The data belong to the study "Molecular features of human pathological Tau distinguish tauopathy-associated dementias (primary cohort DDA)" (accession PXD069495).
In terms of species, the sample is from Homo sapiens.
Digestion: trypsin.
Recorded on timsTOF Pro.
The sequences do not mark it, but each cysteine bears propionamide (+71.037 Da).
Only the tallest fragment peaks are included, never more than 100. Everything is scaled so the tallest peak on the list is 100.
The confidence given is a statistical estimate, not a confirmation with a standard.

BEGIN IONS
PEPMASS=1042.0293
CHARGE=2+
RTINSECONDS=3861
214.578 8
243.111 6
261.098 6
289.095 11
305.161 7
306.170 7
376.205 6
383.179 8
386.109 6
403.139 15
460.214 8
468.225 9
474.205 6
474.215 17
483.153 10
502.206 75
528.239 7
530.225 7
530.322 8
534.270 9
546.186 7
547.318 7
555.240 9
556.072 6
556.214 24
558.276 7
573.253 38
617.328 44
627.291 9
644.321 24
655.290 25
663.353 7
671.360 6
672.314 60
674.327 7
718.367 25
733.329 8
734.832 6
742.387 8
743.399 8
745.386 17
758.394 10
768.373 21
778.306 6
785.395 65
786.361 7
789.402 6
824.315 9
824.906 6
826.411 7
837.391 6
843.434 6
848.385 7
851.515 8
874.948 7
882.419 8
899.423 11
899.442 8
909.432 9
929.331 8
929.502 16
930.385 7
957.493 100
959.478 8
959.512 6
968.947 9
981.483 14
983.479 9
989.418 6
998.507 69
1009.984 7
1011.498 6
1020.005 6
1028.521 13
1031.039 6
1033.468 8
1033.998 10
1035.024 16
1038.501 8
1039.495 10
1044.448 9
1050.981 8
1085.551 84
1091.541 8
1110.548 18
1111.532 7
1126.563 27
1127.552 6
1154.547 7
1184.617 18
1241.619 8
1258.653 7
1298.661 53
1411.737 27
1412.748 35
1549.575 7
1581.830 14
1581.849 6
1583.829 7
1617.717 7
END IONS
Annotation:
718.367  y7
789.402  y8 +A
957.493  y10 +PA
1028.521  y11 +A
1085.551  y12 +G
1184.617  y13 +V
1298.661  y14 +N
1411.737  y15 +I
1581.849  y17 +AV
289.095  b2 +NC
403.139  b3 +N
502.206  b4 +V
672.314  b6 +AV
785.395  b7 +I
899.442  b8 +N
998.507  b9 +V
1126.563  b11 +GA
644.321  y6-NH3
1011.498  y11-NH3
386.109  b3-NH3
556.214  b5-NH3
655.290  b6-NH3
768.373  b7-NH3
882.419  b8-NH3
981.483  b9-NH3
1038.501  b10-NH3
261.098  a2
474.215  a4
1412.748  y15 13C
Match: NCNVAVINVGAPAAGMNAAVR, very strong, 99%
Molecular formula: C86H147N29O27S2; Theoretical neutral mass: 2082.0463 Da; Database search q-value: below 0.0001; Protein's organism: Homo sapiens; Termini: one end was not made by the enzyme; Order not fixed by the main ion series: N1-C2, A5-V6, P12-A13, G15-R21